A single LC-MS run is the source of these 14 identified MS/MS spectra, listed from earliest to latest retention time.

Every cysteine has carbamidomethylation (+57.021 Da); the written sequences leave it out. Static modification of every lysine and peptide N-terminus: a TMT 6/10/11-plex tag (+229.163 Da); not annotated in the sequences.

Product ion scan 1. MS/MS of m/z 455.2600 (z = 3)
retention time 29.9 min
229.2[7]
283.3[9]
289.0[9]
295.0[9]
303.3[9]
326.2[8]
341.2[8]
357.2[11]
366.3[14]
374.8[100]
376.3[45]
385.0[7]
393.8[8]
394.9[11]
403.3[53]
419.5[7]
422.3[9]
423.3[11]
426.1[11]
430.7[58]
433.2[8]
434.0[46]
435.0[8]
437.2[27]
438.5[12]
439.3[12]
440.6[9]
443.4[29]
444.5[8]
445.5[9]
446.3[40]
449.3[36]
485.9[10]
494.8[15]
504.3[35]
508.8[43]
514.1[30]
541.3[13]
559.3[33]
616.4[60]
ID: DTLGPM(+15.99)QK
Probability correct: 99%
Modified residues: oxidation on M6; Calculated monoisotopic mass: 1362.7583 Da; Bonds covered: 6 of 7
Ions assigned: 376.3: y1 | 504.3: y2 | 326.2: y3 2+ | 374.8: y4 2+ | 403.3: y5 2+ | 446.3: b2 | 559.3: b3 | 616.4: b4 | 357.2: b5 2+ | 430.7: b6 2+ | 494.8: b7 2+ | 485.9: b7-H2O 2+ | 449.3: p-H2O 3+

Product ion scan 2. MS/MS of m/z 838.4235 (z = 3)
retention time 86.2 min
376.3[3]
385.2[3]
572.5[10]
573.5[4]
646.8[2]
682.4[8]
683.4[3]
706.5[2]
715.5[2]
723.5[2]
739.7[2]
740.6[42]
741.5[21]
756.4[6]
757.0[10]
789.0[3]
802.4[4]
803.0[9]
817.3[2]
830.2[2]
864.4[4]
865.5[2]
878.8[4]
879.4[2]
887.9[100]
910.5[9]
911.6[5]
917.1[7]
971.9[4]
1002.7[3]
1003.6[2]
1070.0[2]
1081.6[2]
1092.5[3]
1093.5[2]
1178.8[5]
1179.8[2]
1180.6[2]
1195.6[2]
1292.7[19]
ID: SYSDLDSNREDFDPAPVK
Probability correct: 90%
Modified residues: only the fixed ones; Calculated monoisotopic mass: 2512.2487 Da; Bonds covered: 7 of 17
Ions assigned: 376.3: y1 | 572.5: y3 | 740.6: y5 | 1002.7: y7 | 802.4: y12 2+ | 682.4: b4 | 910.5: b6 | 756.4: b11 2+ | 830.2: b12 2+ | 887.9: b13 2+ | 573.5: y3 M+1 | 683.4: b4 M+1 | 741.5: y5 M+1 | 911.6: b6 M+1

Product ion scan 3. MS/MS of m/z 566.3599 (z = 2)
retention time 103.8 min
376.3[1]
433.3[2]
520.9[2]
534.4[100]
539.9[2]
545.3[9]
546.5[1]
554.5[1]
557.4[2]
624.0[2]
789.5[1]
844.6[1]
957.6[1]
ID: LLAM(+15.99)AVIR
Probability correct: 90%
Modified residues: oxidation on M4; Calculated monoisotopic mass: 1130.7048 Da; Bonds covered: 2 of 7
Ions assigned: 844.6: b6 | 957.6: b7 | 557.4: p-H2O 2+

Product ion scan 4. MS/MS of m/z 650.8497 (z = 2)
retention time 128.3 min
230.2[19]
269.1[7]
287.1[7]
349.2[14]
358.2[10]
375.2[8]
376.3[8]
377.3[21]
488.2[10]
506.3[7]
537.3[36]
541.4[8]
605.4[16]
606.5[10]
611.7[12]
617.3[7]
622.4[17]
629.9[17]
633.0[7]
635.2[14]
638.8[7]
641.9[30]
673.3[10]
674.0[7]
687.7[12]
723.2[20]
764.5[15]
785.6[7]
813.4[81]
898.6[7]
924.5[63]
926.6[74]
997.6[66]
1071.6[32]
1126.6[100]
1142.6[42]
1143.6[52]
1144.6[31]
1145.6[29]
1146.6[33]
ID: FCLYLAER
Probability correct: 99%
Modified residues: only the fixed ones; Calculated monoisotopic mass: 1299.6848 Da; Bonds covered: 6 of 7
Ions assigned: 375.2: y3 | 488.2: y4 | 764.5: y6 | 924.5: y7 | 377.3: b1 | 537.3: b2 | 813.4: b4 | 926.6: b5 | 997.6: b6 | 1126.6: b7 | 287.1: y2-NH3 | 358.2: y3-NH3 | 349.2: a1 | 622.4: a3 | 785.6: a4 | 898.6: a5 | 641.9: p-H2O 2+

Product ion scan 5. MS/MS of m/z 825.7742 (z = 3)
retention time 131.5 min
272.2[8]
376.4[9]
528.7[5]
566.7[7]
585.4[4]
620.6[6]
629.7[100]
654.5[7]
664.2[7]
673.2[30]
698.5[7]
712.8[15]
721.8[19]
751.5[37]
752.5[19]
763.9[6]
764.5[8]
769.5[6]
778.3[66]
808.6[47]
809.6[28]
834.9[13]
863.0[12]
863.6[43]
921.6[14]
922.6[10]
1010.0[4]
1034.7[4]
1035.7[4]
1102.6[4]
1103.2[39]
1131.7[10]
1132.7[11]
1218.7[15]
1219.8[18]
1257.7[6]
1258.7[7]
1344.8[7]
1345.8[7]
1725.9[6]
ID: RETYYLSDSPLLGPPVGEPR
Probability correct: 99%
Modified residues: only the fixed ones; Calculated monoisotopic mass: 2474.3008 Da; Bonds covered: 10 of 19
Ions assigned: 272.2: y2 | 654.5: y6 | 751.5: y7 | 376.4: y7 2+ | 808.6: y8 | 921.6: y9 | 1034.7: y10 | 1131.7: y11 | 566.7: y11 2+ | 1218.7: y12 | 528.7: b6 2+ | 1257.7: b8 | 629.7: b8 2+ | 1344.8: b9 | 673.2: b9 2+ | 721.8: b10 2+ | 778.3: b11 2+ | 834.9: b12 2+ | 863.0: b13 2+ | 1010.0: b16 2+ | 1102.6: b18 2+ | 712.8: b10-H2O 2+ or b10-NH3 2+ | 752.5: y7 M+1 | 809.6: y8 M+1 | 922.6: y9 M+1

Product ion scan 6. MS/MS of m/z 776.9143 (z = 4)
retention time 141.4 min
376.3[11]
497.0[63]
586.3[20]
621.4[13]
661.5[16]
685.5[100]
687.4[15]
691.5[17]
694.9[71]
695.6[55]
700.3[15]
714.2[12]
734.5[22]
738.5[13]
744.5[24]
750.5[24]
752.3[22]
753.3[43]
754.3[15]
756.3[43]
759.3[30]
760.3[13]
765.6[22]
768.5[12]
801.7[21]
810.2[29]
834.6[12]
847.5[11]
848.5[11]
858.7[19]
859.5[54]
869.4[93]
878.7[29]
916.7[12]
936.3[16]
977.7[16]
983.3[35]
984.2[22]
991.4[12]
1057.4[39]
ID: YEVLLCVQDHDDPAIDVCKK
Probability correct: 99%
Modified residues: only the fixed ones; Calculated monoisotopic mass: 3103.6291 Da; Bonds covered: 10 of 19
Ions assigned: 376.3: y1 | 497.0: y4 2+ | 694.9: y8 2+ | 810.2: y10 2+ | 878.7: y11 2+ | 586.3: y11 3+ | 936.3: y12 2+ | 700.3: y14 3+ | 621.4: b3 | 734.5: b4 | 847.5: b5 | 1057.4: b16 2+ | 801.7: b11 2+ or y10-NH3 2+

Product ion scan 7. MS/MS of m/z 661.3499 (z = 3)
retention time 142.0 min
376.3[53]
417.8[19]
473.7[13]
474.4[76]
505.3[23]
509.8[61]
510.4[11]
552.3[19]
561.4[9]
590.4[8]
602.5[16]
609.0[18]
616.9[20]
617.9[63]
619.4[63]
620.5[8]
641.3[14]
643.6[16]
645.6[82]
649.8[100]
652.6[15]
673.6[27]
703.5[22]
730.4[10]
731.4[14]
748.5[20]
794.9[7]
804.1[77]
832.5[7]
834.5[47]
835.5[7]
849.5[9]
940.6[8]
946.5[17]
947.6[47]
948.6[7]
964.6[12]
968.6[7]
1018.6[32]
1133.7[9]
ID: CSILMLADTENEK
Probability correct: 99%
Modified residues: only the fixed ones; Calculated monoisotopic mass: 1981.0266 Da; Bonds covered: 10 of 12
Ions assigned: 376.3: y1 | 505.3: y2 | 619.4: y3 | 748.5: y4 | 849.5: y5 | 964.6: y6 | 590.4: b3 | 703.5: b4 | 834.5: b5 | 417.8: b5 2+ | 947.6: b6 | 474.4: b6 2+ | 1018.6: b7 | 509.8: b7 2+ | 1133.7: b8 | 617.9: b9 2+ | 804.1: b12 2+ | 602.5: y3-NH3 | 731.4: y4-NH3 | 832.5: y5-NH3 | 946.5: y6-H2O | 609.0: b9-H2O 2+ | 673.6: b10-H2O 2+ | 794.9: b12-H2O 2+ | 730.4: y4-H2O or b11-H2O 2+ | 620.5: y3 M+1 | 835.5: b5 M+1 | 948.6: b6 M+1

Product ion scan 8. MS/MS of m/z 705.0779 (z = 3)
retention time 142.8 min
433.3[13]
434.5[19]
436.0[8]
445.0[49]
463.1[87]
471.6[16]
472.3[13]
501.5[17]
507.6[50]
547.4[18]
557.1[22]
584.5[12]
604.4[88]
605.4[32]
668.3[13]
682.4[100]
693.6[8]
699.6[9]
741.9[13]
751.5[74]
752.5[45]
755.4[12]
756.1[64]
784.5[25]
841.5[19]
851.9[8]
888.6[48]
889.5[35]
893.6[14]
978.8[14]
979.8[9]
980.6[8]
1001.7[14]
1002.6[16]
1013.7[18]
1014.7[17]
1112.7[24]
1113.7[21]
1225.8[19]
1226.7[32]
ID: VAAIEATGAVIHFGNGK
Probability correct: 99%
Modified residues: only the fixed ones; Calculated monoisotopic mass: 2112.2097 Da; Bonds covered: 9 of 16
Ions assigned: 433.3: y2 | 547.4: y3 | 604.4: y4 | 751.5: y5 | 888.6: y6 | 445.0: y6 2+ | 1001.7: y7 | 501.5: y7 2+ | 584.5: b4 | 784.5: b6 | 1013.7: b9 | 507.6: b9 2+ | 1112.7: b10 | 557.1: b10 2+ | 1225.8: b11 | 682.4: b12 2+ | 755.4: b13 2+ | 463.1: b8-H2O 2+ | 605.4: y4 M+1 | 752.5: y5 M+1 | 889.5: y6 M+1 | 1113.7: b10 M+1

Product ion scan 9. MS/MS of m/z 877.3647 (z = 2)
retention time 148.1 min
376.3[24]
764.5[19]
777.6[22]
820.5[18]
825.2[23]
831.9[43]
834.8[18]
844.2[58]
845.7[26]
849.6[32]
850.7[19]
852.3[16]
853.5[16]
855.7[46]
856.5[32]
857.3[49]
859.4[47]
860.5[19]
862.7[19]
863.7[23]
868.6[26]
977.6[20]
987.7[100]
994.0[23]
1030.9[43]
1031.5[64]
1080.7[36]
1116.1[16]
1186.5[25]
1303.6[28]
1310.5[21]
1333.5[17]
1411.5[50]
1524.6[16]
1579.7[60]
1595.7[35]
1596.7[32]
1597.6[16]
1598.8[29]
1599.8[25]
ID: LTCMCCMFMDR
Probability correct: 90%
Modified residues: only the fixed ones; Calculated monoisotopic mass: 1752.7151 Da; Bonds covered: 6 of 10
Ions assigned: 859.4: y6 | 1310.5: y9 | 1411.5: y10 | 1186.5: b7 | 1333.5: b8 | 1579.7: b10 | 868.6: p-H2O 2+ | 860.5: y6 M+1

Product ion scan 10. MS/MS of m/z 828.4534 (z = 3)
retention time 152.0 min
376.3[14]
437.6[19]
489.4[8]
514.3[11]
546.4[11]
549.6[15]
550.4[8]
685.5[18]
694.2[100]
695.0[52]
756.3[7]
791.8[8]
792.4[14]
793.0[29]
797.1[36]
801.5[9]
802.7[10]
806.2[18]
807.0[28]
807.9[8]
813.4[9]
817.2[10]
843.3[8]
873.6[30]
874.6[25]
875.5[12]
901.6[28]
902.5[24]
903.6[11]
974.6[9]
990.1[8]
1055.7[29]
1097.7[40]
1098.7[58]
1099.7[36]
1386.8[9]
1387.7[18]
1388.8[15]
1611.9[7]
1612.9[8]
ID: MPALSATPVPADETPETGLK
Probability correct: 90%
Modified residues: only the fixed ones; Calculated monoisotopic mass: 2482.3395 Da; Bonds covered: 7 of 19
Ions assigned: 376.3: y1 | 489.4: y2 | 546.4: y3 | 873.6: y6 | 437.6: y6 2+ | 974.6: y7 | 1386.8: y11 | 694.2: y11 2+ | 792.4: y13 2+ | 901.6: b7 | 1097.7: b9 | 549.6: b9 2+ | 806.2: b14 2+ | 797.1: b14-H2O 2+

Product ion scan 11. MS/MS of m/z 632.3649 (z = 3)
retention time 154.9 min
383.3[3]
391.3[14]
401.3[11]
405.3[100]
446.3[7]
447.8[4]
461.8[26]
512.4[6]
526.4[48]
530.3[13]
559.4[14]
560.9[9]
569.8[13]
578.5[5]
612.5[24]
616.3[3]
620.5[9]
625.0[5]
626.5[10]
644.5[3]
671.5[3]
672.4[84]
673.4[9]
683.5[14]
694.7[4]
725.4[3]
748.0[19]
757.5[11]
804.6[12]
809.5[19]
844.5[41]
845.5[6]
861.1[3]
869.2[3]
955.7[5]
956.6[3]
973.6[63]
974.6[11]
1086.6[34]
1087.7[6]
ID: SELLHIESQVELLR
Probability correct: 99%
Modified residues: only the fixed ones; Calculated monoisotopic mass: 1894.0727 Da; Bonds covered: 11 of 13
Ions assigned: 401.3: y3 | 530.3: y4 | 757.5: y6 | 844.5: y7 | 973.6: y8 | 1086.6: y9 | 725.4: y12 2+ | 446.3: b2 | 559.4: b3 | 672.4: b4 | 809.5: b5 | 405.3: b5 2+ | 461.8: b6 2+ | 526.4: b7 2+ | 569.8: b8 2+ | 683.5: b10 2+ | 748.0: b11 2+ | 804.6: b12 2+ | 861.1: b13 2+ | 383.3: y3-H2O | 512.4: y4-H2O | 560.9: b8-H2O 2+ | 625.0: b9-H2O 2+ | 644.5: a4 | 612.5: y10 2+ or y5-NH3 | 626.5: p-H2O 3+ | 673.4: b4 M+1 | 845.5: y7 M+1 | 974.6: y8 M+1 | 1087.7: y9 M+1

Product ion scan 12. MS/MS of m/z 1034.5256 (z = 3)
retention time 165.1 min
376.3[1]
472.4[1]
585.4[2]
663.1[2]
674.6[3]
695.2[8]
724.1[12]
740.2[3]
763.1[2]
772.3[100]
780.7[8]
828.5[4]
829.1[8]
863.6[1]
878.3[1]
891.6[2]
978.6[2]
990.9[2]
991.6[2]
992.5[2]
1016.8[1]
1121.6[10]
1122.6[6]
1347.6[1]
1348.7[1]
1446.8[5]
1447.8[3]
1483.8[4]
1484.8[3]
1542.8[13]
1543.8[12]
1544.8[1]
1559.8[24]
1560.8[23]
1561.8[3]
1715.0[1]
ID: FEEVEEEPEVIPGPPSESPGM(+15.99)LTK
Probability correct: 90%
Modified residues: oxidation on M21; Calculated monoisotopic mass: 3100.5568 Da; Bonds covered: 8 of 23
Ions assigned: 891.6: y6 | 978.6: y7 | 695.2: y11 2+ | 1542.8: y13 | 772.3: y13 2+ | 828.5: y14 2+ | 863.6: b5 | 1121.6: b7 | 1347.6: b9 | 674.6: b9 2+ | 1446.8: b10 | 1559.8: b11 | 763.1: y13-H2O 2+ | 1122.6: b7 M+1 | 1348.7: b9 M+1 | 1447.8: b10 M+1 | 1543.8: y13 M+1 | 1560.8: b11 M+1

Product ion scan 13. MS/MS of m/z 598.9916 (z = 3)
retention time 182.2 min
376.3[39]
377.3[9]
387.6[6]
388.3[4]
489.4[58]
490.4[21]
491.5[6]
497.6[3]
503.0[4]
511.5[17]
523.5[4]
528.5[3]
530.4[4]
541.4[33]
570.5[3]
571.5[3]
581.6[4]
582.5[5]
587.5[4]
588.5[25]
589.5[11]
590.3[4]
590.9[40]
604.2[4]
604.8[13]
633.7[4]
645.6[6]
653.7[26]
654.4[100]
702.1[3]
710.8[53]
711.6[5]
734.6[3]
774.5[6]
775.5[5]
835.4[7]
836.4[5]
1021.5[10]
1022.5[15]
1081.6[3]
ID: TGMDSNWWVLK
Probability correct: 99%
Modified residues: only the fixed ones; Calculated monoisotopic mass: 1793.9540 Da; Bonds covered: 7 of 10
Ions assigned: 376.3: y1 | 489.4: y2 | 588.5: y3 | 774.5: y4 | 581.6: y7 2+ | 388.3: b2 | 835.4: b6 | 1021.5: b7 | 511.5: b7 2+ | 604.2: b8 2+ | 653.7: b9 2+ | 710.8: b10 2+ | 570.5: y3-H2O | 377.3: y1 M+1 | 490.4: y2 M+1 | 589.5: y3 M+1

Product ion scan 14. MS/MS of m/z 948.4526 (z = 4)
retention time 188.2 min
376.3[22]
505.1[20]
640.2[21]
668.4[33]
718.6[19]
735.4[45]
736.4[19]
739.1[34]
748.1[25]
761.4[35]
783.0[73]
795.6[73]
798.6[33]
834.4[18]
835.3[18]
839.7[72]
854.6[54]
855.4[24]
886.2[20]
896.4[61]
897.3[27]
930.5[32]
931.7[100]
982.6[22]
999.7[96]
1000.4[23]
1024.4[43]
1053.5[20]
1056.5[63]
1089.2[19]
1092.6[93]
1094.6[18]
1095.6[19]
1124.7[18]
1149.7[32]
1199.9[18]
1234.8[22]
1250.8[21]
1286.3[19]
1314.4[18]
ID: SDSEIIGYALDTLYNIISNEEEEEVEENSTR
Probability correct: 90%
Modified residues: only the fixed ones; Calculated monoisotopic mass: 3789.7795 Da; Bonds covered: 12 of 30
Ions assigned: 735.4: y6 | 834.4: y7 | 1092.6: y9 | 1199.9: y20 2+ | 761.4: b5 | 931.7: b7 | 1094.6: b8 | 640.2: b10 2+ | 748.1: b12 2+ | 886.2: b14 2+ | 999.7: b16 2+ | 1056.5: b17 2+ | 1250.8: a10 | 736.4: y6 M+1

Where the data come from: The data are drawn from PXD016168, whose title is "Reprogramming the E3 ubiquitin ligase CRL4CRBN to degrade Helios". Species: Homo sapiens. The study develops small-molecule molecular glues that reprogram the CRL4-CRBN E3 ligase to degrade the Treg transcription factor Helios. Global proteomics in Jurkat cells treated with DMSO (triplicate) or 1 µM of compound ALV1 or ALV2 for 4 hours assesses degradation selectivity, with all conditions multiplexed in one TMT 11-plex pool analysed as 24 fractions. Recorded for this sample: run type: fraction series; strain: Jurkat; material: cells; health: T-cell acute lymphoblastic leukemia cell line; time: 4 hours; tmt channels: vehicle (DMSO) x3, ALV1 1 µM, ALV2 1 µM; fraction: 22. Proteins were proteolysed with trypsin. Acquisition: CID on Orbitrap Fusion Lumos. Low-resolution MS/MS; allow 0.5 m/z on fragment masses.